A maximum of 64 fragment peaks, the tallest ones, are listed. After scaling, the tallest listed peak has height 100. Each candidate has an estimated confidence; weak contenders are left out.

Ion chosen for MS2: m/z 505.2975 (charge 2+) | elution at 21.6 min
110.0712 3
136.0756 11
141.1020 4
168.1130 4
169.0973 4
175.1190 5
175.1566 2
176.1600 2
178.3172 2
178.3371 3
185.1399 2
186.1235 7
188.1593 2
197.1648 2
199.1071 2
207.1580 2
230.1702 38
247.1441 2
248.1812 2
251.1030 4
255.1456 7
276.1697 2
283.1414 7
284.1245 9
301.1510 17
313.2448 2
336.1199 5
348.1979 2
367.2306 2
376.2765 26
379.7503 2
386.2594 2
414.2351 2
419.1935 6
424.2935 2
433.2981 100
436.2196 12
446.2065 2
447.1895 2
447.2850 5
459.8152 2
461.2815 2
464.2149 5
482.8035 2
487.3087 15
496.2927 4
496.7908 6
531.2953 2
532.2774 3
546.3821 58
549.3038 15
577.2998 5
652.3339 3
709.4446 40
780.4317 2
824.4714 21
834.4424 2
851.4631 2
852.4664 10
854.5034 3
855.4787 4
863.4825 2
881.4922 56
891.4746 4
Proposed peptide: SQTFLGK[+229.1629]
Probability correct: 75%
Also possible: n/a
What each peak is:
433.2981,y2
546.3821,y3
230.1702,whole tag
376.2765,y1
549.3038,a5
436.2196,a4
496.7908,prec-NH3²⁺
464.2149,b4
577.2998,b5
496.2927,prec-H2O²⁺
447.1895,b4-NH3
446.2065,b4-H2O

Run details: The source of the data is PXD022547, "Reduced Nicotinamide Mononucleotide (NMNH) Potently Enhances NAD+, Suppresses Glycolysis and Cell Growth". The origin of the sample is Homo sapiens. Recorded for this sample: material: cultured cells. Proteins were proteolysed with trypsin. How were the spectra acquired? On Orbitrap Fusion Lumos, using HCD.